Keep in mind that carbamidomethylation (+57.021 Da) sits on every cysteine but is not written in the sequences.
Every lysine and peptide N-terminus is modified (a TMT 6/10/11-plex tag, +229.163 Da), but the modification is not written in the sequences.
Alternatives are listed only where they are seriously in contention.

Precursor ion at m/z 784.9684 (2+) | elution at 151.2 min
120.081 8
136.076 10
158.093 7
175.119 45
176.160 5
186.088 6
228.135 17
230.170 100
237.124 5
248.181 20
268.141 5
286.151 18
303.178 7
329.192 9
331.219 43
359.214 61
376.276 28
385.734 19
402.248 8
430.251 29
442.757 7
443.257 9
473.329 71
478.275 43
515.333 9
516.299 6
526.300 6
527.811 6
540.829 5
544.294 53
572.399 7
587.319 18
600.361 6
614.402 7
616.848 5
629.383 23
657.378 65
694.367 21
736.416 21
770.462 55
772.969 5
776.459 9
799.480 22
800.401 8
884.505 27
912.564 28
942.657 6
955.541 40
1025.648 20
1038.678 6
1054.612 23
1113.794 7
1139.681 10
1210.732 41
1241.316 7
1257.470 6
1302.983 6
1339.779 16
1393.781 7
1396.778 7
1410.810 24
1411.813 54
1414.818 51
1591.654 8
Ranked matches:
- EANLLNAVIVQR, 0.99
Formula: C66[13C]4H122N19[15N]O20
Precursor mass error: -1.7 ppm
Bond coverage: 11 of 11
Source protein: NSFL1 cofactor p47 (NSFL1C, Q9UNZ2)
Protein positions: 357-368
Order not shown by the fragments: none
Assignments: intact tag = 230.170, b4 = 657.378, b1 = 359.214, b5 = 770.462, b3 = 544.294, y1 = 175.119, a1 = 331.219, y11 = 1210.732, b7 = 955.541, b2 = 430.251, y8 = 912.564, b6 = 884.505, a4 = 629.383, b8 = 1054.612, y7 = 799.480, y9 = 1025.648, y2-NH3 = 286.151, internal-NL = 228.135, y10 = 1139.681, y4 = 515.333, precursor-NH3++ = 776.459, y3 = 402.248, y2 = 303.178, y1-NH3 = 158.093, y5 = 614.402, a3 = 516.299, internal-AN = 186.088

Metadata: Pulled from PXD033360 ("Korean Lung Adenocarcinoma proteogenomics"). The material is from Homo sapiens. Experimental condition: material: lung tissue; clinical group: never-smoker lung adenocarcinoma without EGFR or ALK alteration; extract: tryptic peptides, high-pH reversed-phase fraction, global proteome; fraction: 6. Proteolytic enzyme: trypsin. Acquisition: HCD on Q Exactive.